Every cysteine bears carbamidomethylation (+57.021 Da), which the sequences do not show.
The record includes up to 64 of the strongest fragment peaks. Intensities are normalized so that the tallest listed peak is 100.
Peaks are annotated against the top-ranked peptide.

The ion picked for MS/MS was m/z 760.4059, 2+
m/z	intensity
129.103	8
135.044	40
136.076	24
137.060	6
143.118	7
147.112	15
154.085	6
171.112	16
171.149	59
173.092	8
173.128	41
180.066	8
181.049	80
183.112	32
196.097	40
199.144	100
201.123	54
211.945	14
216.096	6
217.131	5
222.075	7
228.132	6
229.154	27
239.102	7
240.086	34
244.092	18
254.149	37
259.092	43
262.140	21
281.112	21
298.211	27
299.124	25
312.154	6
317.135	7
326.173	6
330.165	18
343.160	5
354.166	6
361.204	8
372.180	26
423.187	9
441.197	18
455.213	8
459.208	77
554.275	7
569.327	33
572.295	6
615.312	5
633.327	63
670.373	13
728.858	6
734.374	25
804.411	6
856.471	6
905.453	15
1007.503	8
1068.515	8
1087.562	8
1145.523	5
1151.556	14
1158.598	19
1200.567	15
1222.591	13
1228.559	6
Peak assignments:
129.103 → y1-H2O
147.112 → y1
171.149 → a2
199.144 → b2
216.096 → int AGS
228.132 → int VAG
298.211 → b3
569.327 → y5-CH4SO
615.312 → y5-H2O
633.327 → y5
670.373 → y6-CH4SO
734.374 → y6
856.471 → y8-CH4SO
1007.503 → y9
1087.562 → y11-CH4SO
1151.556 → y11
1158.598 → y12-CH4SO
1222.591 → y12
Best hit: VVVAGSSSVTPVM(+15.99)E(+14.02)K
Est. probability: 0.60
Lower-ranked matches: VVVAGSSSVTP(+15.99)VME(+14.02)K (0.10); something else (0.30)
These differ only in where the modification sits.
Measured neutral mass: 1518.797 Da

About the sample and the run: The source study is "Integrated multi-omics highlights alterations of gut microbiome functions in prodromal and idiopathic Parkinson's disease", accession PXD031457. Experimental condition: organism: human gut metagenome; material: feces; clinical group: idiopathic REM sleep behaviour disorder. Protein digestion was performed with trypsin. Acquisition was done on Q Exactive HF.